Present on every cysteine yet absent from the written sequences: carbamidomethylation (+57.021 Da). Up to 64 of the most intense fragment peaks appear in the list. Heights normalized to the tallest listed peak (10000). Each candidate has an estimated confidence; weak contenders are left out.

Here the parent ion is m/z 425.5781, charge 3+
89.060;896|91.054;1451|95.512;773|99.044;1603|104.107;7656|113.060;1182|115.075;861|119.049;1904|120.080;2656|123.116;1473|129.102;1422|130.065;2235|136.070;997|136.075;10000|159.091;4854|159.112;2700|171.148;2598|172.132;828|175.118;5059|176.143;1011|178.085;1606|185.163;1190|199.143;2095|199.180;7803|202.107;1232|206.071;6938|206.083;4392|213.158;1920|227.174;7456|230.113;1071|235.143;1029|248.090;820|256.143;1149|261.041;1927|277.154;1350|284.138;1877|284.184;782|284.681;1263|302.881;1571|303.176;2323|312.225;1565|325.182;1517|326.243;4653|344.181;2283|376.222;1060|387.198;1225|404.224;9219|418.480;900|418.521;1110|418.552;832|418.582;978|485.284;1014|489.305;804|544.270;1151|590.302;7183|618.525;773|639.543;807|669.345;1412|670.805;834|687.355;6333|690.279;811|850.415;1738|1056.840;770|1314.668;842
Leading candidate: LLVVYPWTQR [confident, 99%]
Chemical formula: C62H95N15O14
Theoretical neutral mass: 1273.7183 Da
Marked peaks: 136.08 = imm. Y, 159.09 = imm. W, 171.15 = VV-28 internal, 175.12 = y1, 185.16 = LV-28 internal, 199.14 = VV internal, 199.18 = a2, 213.16 = LV internal, 227.17 = b2, 230.11 = TQ internal, 256.14 = PW-28 internal, 284.14 = PW internal, 303.18 = y2, 312.23 = LVV internal, 326.24 = b3, 344.18 = y5^2, 387.20 = y3-17, 404.22 = y3, 590.30 = y4, 669.35 = y5-18, 687.36 = y5, 850.42 = y6

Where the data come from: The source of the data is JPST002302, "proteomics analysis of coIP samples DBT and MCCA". The sample derives from Mus musculus. Sample details: genotype: wild type; treatment: anti-DBT antibody pull-down. The digesting enzyme was trypsin. Recorded with HCD fragmentation (instrument: Q Exactive).